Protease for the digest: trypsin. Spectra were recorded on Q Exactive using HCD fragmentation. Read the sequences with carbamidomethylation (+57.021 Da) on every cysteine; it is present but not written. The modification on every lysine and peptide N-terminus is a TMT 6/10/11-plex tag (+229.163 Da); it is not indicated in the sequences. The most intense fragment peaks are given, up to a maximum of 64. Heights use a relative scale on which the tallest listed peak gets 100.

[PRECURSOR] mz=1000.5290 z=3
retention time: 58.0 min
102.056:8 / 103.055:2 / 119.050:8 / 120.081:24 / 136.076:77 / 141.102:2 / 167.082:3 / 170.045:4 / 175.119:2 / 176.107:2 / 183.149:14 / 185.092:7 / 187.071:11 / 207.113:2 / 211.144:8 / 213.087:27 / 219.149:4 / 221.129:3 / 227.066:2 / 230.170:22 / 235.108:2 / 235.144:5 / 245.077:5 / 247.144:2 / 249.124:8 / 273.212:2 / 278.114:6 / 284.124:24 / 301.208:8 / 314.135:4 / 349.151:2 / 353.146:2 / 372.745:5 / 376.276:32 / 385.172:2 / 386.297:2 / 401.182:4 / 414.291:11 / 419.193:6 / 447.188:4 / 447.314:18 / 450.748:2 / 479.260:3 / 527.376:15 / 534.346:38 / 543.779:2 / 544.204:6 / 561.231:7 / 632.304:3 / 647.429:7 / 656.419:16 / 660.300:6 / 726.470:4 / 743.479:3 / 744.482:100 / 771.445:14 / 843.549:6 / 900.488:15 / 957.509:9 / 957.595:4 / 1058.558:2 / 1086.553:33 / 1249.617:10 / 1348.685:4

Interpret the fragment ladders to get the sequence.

Precursor neutral mass is 2998.565 Da (m/z 1000.5290, charge state 3+).

y fragments, read from the C-terminus, starting with one water and one proton (19.018):
y1 376.276: +357.258 = K(+229.16)
y2 447.314: +71.038 = A
y3 534.346: +87.032 = S
y4 647.429: +113.083 = L/I
y5 744.482: +97.053 = P
y6 843.549: +99.067 = V
y7 957.595: +114.046 = N
Between the last y ion and the whole peptide (MH+): 2041.98 = an unassigned stretch

From a start of one proton (1.007), the b ions read from the N-terminal end:
b1 301.208: +300.201 = A with the terminal +229.16
b2 414.291: +113.083 = L/I
b3 527.376: +113.085 = L/I
b4 656.419: +129.043 = E
b5 771.445: +115.026 = D
b6 900.488: +129.043 = E
b7 957.509: +57.021 = G
b8 1086.553: +129.044 = E
b9 1249.617: +163.064 = Y
b10 1348.685: +99.068 = V

From b 1348.685, y 957.595 and the neutral mass: 694.30 = an unassigned stretch

Together the steps give ALLEDEGEYV[694.30 Da]NVPLSAK, with each open stretch written as its mass. Each L may be isoleucine.

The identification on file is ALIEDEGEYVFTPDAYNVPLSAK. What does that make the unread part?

FTPDAY weighs 694.296, for the gap of 694.30.
Peptide mass: 2998.558 Da (calculated).

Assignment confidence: 99%
Ions assigned: 102.056 -> imm E; 120.081 -> imm F; 136.076 -> imm Y; 183.149 -> int. PL-CO; 185.092 -> int. PD-CO; 187.071 -> int. EG; 207.113 -> int. AY-CO; 211.144 -> int. PL; 213.087 -> int. PD; 219.149 -> int. VF-CO; 221.129 -> int. FT-CO; 227.066 -> int. ED-H2O; 230.170 -> whole tag; 235.108 -> int. AY; 245.077 -> int. ED; 247.144 -> int. VF; 249.124 -> int. FT; 273.212 -> a1+; 278.114 -> int. YN; 284.124 -> int. PDA; 301.208 -> b1+; 314.135 -> int. TPD; 349.151 -> int. AYN; 372.745 -> y5++; 376.276 -> y1+; 385.172 -> int. TPDA; 386.297 -> a2+; 414.291 -> b2+; 447.188 -> int. PDAY; 447.314 -> y2+; 527.376 -> b3+; 534.346 -> y3+; 561.231 -> int. PDAYN; 647.429 -> y4+; 656.419 -> b4+; 660.300 -> int. PDAYNV; 726.470 -> y5-H2O+; 744.482 -> y5+; 771.445 -> b5+; 843.549 -> y6+; 900.488 -> b6+; 957.509 -> b7+; 957.595 -> y7+; 1058.558 -> a8+; 1086.553 -> b8+; 1249.617 -> b9+; 1348.685 -> b10+